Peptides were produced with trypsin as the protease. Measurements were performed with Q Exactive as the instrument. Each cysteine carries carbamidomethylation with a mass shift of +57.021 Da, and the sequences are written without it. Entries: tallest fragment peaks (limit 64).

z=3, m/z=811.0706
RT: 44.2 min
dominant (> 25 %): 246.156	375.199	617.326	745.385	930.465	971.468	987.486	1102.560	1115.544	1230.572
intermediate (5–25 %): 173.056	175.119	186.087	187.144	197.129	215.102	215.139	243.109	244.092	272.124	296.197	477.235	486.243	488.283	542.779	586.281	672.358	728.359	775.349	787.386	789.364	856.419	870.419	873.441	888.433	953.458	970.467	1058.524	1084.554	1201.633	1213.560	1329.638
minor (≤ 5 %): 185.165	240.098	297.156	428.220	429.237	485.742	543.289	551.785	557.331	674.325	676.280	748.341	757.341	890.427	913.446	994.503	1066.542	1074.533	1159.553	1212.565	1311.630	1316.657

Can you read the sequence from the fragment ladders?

From precursor m/z 811.0706 and charge 3+, the neutral mass comes to 2430.190 Da.

The y series goes from the C-terminus, and its starting value is water plus a proton (19.018):
y1 175.119: +156.101 = R
y2 246.156: +71.037 = A
y3 375.199: +129.043 = E
y4 488.283: +113.084 = L/I
y5 617.326: +129.043 = E
y6 745.385: +128.059 = Q
y7 873.441: +128.056 = Q
y8 930.465: +57.024 = G
y9 987.486: +57.021 = G
y10 1058.524: +71.038 = A
y11 1115.544: +57.020 = G
y12 1230.572: +115.028 = D
y13 1329.638: +99.066 = V
Between the last y ion and the whole peptide (MH+): 1101.56 = an unassigned stretch

b ladder (N-terminus first), start = proton (1.007):
b2 215.139: +214.132 = a gap consistent with L/I + T
b4 429.237: +214.098 = a gap consistent with D + V
b5 557.331: +128.094 = K
b6 672.358: +115.027 = D
b7 787.386: +115.028 = tentatively D
b8 888.433: +101.047 = T
b10 1102.560: +214.127 = a gap consistent with L/I + T
b11 1201.633: +99.073 = V
b12 1316.657: +115.024 = D

The steps fix <214.132><214.098>KD<115.028>T<214.127>VDGAGGQQELEAR, where a mass stands for residues that they leave open. Read L as L or I.

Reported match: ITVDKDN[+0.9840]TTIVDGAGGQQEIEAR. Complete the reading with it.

214.132: IT, 214.132 by calculation
214.098: VD, 214.095 by calculation
115.028: N[+0.9840], 115.027 by calculation
214.127: TI, 214.132 by calculation
Whole peptide: calculated 2430.187 Da, measured 2430.190.

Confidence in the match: 0.99
Identified fragments:
  173.056 int DG
  175.119 y1
  186.087 int GQ
  187.144 a2
  197.129 b2-H2O
  215.102 int VD
  215.139 b2
  243.109 int GGQ
  244.092 int DGA
  246.156 y2
  272.124 int VDG
  296.197 b3-H2O
  375.199 y3
  428.220 y7-H2O^2
  429.237 b4
  486.243 b9-H2O^2
  488.283 y4
  542.779 b10-H2O^2
  551.785 b10^2
  557.331 b5
  617.326 y5
  672.358 b6
  728.359 y6-NH3
  745.385 y6
  787.386 b7
  856.419 y7-NH3
  870.419 b8-H2O
  873.441 y7
  888.433 b8
  913.446 y8-NH3
  930.465 y8
  970.467 y9-NH3
  971.468 b9-H2O
  987.486 y9
  1058.524 y10
  1084.554 b10-H2O
  1102.560 b10
  1115.544 y11
  1159.553 y22^2
  1201.633 b11
  1212.565 y12-H2O
  1213.560 y12-H2O iso1
  1230.572 y12
  1311.630 y13-H2O
  1316.657 b12
  1329.638 y13